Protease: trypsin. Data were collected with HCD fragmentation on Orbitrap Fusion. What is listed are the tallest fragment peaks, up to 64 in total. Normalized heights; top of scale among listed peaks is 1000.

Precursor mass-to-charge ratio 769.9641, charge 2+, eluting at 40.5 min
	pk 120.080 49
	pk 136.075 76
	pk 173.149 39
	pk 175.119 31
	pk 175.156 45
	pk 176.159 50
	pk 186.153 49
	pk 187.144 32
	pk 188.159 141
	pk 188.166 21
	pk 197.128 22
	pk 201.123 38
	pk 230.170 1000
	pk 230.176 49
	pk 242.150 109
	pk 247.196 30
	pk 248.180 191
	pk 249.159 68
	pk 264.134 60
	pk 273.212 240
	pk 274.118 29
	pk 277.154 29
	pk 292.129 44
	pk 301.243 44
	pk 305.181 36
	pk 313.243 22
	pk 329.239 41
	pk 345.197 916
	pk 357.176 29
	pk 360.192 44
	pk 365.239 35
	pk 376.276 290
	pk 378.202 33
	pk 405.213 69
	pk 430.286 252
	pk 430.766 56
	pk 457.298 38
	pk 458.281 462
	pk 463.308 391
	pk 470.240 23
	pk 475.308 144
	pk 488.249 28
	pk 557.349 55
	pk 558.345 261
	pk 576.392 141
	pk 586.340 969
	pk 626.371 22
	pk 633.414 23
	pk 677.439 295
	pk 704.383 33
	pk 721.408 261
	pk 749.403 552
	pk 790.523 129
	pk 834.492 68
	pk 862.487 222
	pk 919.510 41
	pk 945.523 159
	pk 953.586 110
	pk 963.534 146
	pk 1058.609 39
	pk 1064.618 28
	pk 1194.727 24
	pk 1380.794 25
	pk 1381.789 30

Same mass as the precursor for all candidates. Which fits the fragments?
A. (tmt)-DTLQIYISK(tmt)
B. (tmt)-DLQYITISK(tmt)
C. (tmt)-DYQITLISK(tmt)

It's B: (tmt)-DLQYITISK(tmt). Matched b and y ions per candidate: 6 for A, 13 for B and 8 for C.

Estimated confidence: very strong
Peaks accounted for:
376.276 y1
463.308 y2
576.392 y3
677.439 y4
790.523 y5
953.586 y6
1194.727 y8
345.197 b1
458.281 b2
586.340 b3
749.403 b4
862.487 b5
963.534 b6
1064.618 y7-17
945.523 b6-18
1058.609 b7-18
430.286 a2
558.345 a3
721.408 a4
834.492 a5
201.123 internal IS
242.150 internal LQ
249.159 internal YI-28
264.134 internal QY-28
277.154 internal YI
292.129 internal QY
360.192 internal YIT-18
378.202 internal YIT
405.213 internal LQY
136.075 immonium Y
230.170 tag ion